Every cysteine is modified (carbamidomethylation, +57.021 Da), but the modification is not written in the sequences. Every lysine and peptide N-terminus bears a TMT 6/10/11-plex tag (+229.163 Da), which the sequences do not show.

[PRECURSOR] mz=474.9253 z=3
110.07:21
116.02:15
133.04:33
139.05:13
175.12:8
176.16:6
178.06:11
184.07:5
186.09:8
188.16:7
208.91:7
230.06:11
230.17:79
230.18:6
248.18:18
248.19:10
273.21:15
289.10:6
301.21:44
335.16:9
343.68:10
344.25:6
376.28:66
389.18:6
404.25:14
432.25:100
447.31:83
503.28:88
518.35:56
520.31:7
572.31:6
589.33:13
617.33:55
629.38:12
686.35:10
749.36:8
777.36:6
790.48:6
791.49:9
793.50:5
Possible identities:
  AMANCQAAK - 0.99
Molecular formula: C53[13C]8H105N15[15N]2O17S2 | Share of listed intensity explained: 76% | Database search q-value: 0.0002 | Protein match: Fructose-bisphosphate aldolase B (ALDOB, P05062) | Organism: Homo sapiens | Measured neutral mass: 1421.754 Da
Peaks accounted for:
- immonium C(cam), 133.04
- int. AN, 186.09
- whole tag, 230.17
- a1, 273.21
- int. CQ, 289.10
- b1, 301.21
- y1, 376.28
- a2, 404.25
- b2, 432.25
- y2, 447.31
- b3, 503.28
- y3, 518.35
- a4, 589.33
- b4, 617.33
- y4-NH3, 629.38
- a5, 749.36
- b5, 777.36

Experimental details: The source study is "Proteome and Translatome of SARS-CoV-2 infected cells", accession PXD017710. Species of origin: Homo sapiens. Conditions of this sample: run type: fraction series; material: cells; fraction: 5. Digestion protease: trypsin. Note that the data were acquired on Q Exactive HF with HCD fragmentation.